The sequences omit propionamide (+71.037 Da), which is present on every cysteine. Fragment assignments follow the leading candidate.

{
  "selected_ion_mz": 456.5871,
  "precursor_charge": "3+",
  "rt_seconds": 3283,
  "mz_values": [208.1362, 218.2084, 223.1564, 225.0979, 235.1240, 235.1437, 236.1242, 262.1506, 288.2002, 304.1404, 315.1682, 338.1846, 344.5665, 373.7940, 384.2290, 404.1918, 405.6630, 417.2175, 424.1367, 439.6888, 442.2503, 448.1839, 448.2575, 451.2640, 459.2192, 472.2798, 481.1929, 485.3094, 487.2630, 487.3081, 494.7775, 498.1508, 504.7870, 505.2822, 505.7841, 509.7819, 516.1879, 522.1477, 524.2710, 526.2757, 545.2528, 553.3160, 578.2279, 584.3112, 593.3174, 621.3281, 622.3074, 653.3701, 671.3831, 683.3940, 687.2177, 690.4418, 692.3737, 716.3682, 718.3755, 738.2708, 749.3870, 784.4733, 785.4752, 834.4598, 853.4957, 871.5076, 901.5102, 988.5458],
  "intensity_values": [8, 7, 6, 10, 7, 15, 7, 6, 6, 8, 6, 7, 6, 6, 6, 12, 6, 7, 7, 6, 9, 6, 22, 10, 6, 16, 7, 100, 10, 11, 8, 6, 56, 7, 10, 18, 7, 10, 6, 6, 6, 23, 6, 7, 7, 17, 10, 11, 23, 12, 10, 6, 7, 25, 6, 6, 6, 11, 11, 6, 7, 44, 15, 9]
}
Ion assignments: 235.14 a2; 338.18 HSL internal; 384.23 y6-NH3++; 485.31 y4; 504.79 y8++; 553.32 y9++; 671.38 y5; 784.47 y6; 785.48 y6 13C; 853.50 y7-H2O; 871.51 y7
Top hit: YVPHSLWPQIK
Estimated confidence: confident
Formula: C67H98N16O15; Precursor mass error: -0.2 ppm; Explained intensity: 39%; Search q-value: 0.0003; Protein match: Delta-1-pyrroline-5-carboxylate dehydrogenase, mitochondrial (ALDH4A1, P30038); Location: 355-365; Neutral mass: 1366.739 Da; Peptide ends: one end was not made by the enzyme; Residues the ladder does not order: Y1-V2, P8-K11

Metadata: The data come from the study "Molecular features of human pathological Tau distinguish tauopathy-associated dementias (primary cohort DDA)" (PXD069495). The sample analysed here came from Homo sapiens. Sample details: material: cerebral cortex; clinical group: chronic traumatic encephalopathy; extract: sarkosyl-insoluble fraction. The protease here was trypsin. Spectrometer: timsTOF Pro.